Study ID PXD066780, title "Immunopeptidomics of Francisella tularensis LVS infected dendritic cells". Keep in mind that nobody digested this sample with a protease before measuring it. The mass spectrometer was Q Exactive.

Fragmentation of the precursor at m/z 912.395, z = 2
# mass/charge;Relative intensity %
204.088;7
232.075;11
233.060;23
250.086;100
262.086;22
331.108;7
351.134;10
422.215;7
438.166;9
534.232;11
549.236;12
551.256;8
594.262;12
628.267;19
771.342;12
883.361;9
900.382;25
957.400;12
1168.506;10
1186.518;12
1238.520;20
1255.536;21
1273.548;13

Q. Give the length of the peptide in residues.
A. The peptide has 18 residues.

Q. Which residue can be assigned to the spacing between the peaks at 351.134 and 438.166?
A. That is a gap of 87.032, so it matches serine (S) (residue mass 87.032).

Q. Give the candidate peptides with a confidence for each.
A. QGHVEGYEGSAASISTC[Carbamidomethyl]A (prob. 99%)

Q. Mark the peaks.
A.
232.075,y2-H2O+
250.086,y2+
262.086,int TC[Carbamidomethyl]
351.134,y3+
422.215,b4+
438.166,y4+
534.232,b5-NH3+
549.236,b11-H2O++
551.256,b5+
628.267,b13-H2O++
771.342,b7+
883.361,b8-NH3+
900.382,b8+
957.400,b9+
1168.506,b12-H2O+
1186.518,b12+
1255.536,b13-H2O+
1273.548,b13+

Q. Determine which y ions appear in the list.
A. y2, y3 and y4.

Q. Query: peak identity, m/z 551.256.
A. The signal at m/z 551.256 corresponds to b5+, namely the first 5 residues (QGHVE), charge 1+.